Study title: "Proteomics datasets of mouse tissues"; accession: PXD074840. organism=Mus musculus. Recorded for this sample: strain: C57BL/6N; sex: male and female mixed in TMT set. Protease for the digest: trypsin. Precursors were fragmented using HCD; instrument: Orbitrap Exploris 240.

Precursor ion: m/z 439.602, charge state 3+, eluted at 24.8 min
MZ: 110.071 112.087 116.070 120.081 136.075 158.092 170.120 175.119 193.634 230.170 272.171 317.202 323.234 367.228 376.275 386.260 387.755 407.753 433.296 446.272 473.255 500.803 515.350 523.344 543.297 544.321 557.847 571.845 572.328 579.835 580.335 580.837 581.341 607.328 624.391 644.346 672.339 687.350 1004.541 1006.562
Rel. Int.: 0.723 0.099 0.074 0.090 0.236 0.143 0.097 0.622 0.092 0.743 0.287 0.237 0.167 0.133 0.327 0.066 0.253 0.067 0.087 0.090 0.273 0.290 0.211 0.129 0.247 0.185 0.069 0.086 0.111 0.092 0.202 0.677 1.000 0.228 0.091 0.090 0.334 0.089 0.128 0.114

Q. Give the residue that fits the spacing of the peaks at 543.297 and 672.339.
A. The match is glutamate (E): gap 129.042, residue mass 129.043.

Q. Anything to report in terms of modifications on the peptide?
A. Yes, modified as follows: a TMT 6/10/11-plex tag on the N-terminus and a TMT 6/10/11-plex tag on K6.

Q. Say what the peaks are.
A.
immonium R-NH3: 112.09
y(1)-NH3: 158.09
y(1): 175.12
whole tag: 230.17
b(1): 317.20
y(3)++: 323.23
a(2): 386.26
y(4)++: 387.76
y(6)++: 500.80
y(2)-NH3: 515.35
b(3): 543.30
b(6)++: 571.85
a(4): 644.35
b(4): 672.34

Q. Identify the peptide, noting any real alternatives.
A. [TMT6plex]-SPEEIK[TMT6plex]R
Posterior probability: 0.98

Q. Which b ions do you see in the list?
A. b1, b3, b4 and b6.

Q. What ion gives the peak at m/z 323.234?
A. At m/z 323.234 the ion is y(3)++, which denotes the last 3 residues (IKR), charge 2+.

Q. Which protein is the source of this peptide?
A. 3-mercaptopyruvate sulfurtransferase (Mpst, Q99J99), residues 225 to 231.

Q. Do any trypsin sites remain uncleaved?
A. The chain stayed uncut after K6, which makes 1.